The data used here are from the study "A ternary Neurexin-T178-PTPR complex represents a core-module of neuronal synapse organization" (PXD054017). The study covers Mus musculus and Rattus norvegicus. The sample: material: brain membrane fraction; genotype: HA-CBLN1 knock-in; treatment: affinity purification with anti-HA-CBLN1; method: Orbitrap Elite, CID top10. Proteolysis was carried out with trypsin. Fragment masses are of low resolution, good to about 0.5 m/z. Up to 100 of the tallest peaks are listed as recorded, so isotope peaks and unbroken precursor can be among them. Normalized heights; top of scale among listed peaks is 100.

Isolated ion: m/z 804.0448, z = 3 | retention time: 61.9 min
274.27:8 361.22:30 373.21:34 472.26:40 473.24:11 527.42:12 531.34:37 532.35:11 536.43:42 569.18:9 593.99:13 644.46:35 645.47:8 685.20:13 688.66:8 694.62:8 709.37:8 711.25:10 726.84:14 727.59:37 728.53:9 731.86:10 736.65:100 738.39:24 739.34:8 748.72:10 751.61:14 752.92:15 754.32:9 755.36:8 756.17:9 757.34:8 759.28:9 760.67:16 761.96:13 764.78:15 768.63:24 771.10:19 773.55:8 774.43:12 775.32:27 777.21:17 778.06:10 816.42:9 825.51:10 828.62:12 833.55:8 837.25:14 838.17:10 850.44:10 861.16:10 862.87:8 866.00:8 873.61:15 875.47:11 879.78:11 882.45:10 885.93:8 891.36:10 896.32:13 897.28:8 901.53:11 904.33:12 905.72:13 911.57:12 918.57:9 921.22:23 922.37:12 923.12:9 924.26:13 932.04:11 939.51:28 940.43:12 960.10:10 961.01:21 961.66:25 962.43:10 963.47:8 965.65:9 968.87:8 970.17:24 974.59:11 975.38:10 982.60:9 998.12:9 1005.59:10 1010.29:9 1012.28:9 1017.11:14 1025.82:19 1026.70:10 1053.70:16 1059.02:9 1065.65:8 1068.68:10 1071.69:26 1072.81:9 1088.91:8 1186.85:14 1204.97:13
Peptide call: C(cam)LVVC(triox)DSNPTSDPTGTALGISVR
Match confidence: likely
Competing matches: -
Precursor neutral mass: 2409.113 Da
Peak identities: 274.27 [y2], 361.22 [y3], 531.34 [y5], 644.46 [y6], 873.61 [y9], 974.59 [y10], 1071.69 [y11], 536.43 [y11²⁺], 593.99 [y12²⁺], 736.65 [y15²⁺], 837.25 [y17²⁺], 970.17 [y19²⁺], 373.21 [b3], 472.26 [b4], 738.39 [b6], 727.59 [y15-H2O²⁺], 473.24 [b4 13C], 532.35 [y5 13C], 645.47 [y6 13C], 739.34 [b6 13C], 1072.81 [y11 13C]